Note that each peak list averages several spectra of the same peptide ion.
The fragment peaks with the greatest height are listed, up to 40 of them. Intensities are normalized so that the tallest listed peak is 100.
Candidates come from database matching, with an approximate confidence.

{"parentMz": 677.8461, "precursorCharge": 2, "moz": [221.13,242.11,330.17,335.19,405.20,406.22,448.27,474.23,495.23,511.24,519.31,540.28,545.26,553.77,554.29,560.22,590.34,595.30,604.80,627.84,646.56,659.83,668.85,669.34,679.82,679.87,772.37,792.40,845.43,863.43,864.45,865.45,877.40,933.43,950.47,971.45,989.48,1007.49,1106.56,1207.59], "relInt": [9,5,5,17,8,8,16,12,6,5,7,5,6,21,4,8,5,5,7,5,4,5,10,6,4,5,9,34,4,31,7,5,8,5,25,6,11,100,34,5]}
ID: FTVGSADSAALSTK
Match confidence: 99%
Alternative assignments: none close
Elemental formula: C58H95N15O22 | Theoretical neutral mass: 1353.6776 Da | Matched intensity: 80% | Backbone bonds with an ion: 10 of 13 | Order taken from the database: D7-S8, S12-K14
Annotated peaks: 221.13: a(2) | 330.17: b(3)-H2O | 335.19: y(3) | 405.20: b(4) | 448.27: y(4) | 474.23: b(5)-H2O | 495.23: y(11)-H2O 2+ | 519.31: y(5) | 545.26: b(6)-H2O | 553.77: y(12) 2+ | 590.34: y(6) | 595.30: y(13)-H2O 2+ | 668.85: precursor-H2O 2+ | 669.34: precursor-NH3 2+ | 792.40: y(8) | 845.43: y(9)-H2O | 863.43: y(9) | 933.43: y(10)-NH3 | 950.47: y(10) | 989.48: y(11)-H2O | 1007.49: y(11) | 1106.56: y(12) | 1207.59: y(13)

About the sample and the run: In terms of species, the sample is from Zea mays. The peptide ions were fragmented by CID.